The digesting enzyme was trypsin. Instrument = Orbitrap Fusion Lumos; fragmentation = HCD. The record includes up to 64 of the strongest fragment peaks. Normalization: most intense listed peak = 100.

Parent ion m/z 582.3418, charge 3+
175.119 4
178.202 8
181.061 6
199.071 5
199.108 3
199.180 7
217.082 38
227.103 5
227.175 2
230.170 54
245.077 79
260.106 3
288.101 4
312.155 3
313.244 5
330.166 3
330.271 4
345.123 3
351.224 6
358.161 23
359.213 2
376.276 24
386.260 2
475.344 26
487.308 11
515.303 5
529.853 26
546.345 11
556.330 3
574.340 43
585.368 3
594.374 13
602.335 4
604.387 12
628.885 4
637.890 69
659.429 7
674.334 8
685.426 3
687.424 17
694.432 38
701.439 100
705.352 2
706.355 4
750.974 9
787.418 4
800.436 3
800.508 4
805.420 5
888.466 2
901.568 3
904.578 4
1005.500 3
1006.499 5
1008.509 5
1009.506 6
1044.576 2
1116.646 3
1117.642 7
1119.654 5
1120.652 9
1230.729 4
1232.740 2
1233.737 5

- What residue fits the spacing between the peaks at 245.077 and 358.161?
  Here the gap is 113.084, a match for leucine or isoleucine (L/I) with its residue mass of 113.084.

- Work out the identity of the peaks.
  376.276: y1 +K(tmt)
475.344: y2 +V
604.387: y3 +E
701.439: y4 +P
351.224: y4 2+
529.853: y5 2+ +K(tmt)
594.374: y6 2+ +E
637.890: y7 2+ +S
694.432: y8 2+ +L
750.974: y9 2+ +L
245.077: b2 +DE
358.161: b3 +L
1044.576: b7
585.368: y6-H2O 2+
628.885: y7-H2O 2+
685.426: y8-H2O 2+
217.082: a2
330.166: a3
199.108: PE-CO internal
199.180: LL-CO internal
227.103: PE internal
227.175: LL internal
487.308: EK(tmt) internal
556.330: SEK(tmt)-H2O internal
574.340: SEK(tmt) internal
687.424: LSEK(tmt) internal
230.170: whole tag

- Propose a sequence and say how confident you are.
  * DELLSEK(tmt)PEVK(tmt) | 0.99

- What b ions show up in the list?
  b2, b3 and b7.

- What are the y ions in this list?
  y1, y2, y3, y4, y5, y6, y7, y8 and y9.